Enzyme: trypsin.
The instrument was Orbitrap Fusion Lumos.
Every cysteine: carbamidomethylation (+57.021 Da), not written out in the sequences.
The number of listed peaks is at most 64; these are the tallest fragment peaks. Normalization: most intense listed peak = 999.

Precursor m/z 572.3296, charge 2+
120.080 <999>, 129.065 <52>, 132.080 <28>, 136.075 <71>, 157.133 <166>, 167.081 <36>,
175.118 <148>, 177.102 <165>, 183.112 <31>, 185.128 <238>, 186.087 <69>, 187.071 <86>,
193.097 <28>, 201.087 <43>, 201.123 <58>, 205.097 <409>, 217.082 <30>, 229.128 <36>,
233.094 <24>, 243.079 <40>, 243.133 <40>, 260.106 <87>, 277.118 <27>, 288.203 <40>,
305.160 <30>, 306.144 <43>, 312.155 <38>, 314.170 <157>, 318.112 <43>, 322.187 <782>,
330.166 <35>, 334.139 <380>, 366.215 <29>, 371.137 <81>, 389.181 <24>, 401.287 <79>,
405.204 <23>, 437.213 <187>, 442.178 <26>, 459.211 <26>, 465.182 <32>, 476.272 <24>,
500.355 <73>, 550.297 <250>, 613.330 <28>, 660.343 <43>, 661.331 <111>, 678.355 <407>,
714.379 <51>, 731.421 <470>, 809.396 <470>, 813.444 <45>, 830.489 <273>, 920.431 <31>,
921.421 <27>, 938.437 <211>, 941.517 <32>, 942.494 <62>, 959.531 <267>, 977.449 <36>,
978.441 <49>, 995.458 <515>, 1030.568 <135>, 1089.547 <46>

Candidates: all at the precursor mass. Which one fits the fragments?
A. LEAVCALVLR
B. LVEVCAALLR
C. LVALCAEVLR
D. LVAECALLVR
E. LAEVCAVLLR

E, which is LAEVCAVLLR. Counting the matched b and y ions gives 9 for A, 4 for B, 3 for C, 5 for D and 11 for E.

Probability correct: 99%
Annotated peaks: 157.133 [a2], 175.118 [y1], 185.128 [b2], 288.203 [y2], 314.170 [b3], 366.215 [y6++], 401.287 [y3], 500.355 [y4], 731.421 [y6], 830.489 [y7], 941.517 [y8-H2O], 959.531 [y8], 1030.568 [y9]
Probably co-isolated: FGEMQLDFR/2 at m/z 571.77, with 205.097 [b2], 322.187 [y2], 334.139 [b3], 437.213 [y3], 465.182 [b4], 550.297 [y4], 678.355 [y5], 809.396 [y6], 938.437 [y7], 995.458 [y8]